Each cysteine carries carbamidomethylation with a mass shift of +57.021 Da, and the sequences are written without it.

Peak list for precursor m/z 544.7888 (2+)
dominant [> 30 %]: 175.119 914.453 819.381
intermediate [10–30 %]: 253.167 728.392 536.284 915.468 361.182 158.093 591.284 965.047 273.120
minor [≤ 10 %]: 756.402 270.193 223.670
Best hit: LREVTEADR
Reliability: high
PTMs: none
Monoisotopic mass: 1087.5622 Da
Precursor mass error: +0.8 ppm
Explained intensity: 86%
Bonds covered: 4 of 8
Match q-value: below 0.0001
Protein: Chromosome partition protein Smc (smc, Q5LNH7)
Residues: 667-675
Taxon: Ruegeria pomeroyi
Neutral mass: 1087.563 Da
Labelled peaks: y1-17 (158.093), y1 (175.119), b2-17 (253.167), b2 (270.193), y2-17 (273.120), y3 (361.182), precursor-17^2+ (536.284), y5 (591.284), b6 (728.392), y7 (819.381), b8 (914.453)

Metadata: The study covers Alteromonas macleodii and Ruegeria pomeroyi DSS-3. Recorded for this sample: strain: DSS-3; material: cells; medium: acetate. Cleavage enzyme: trypsin. Note that the instrument was Orbitrap Fusion.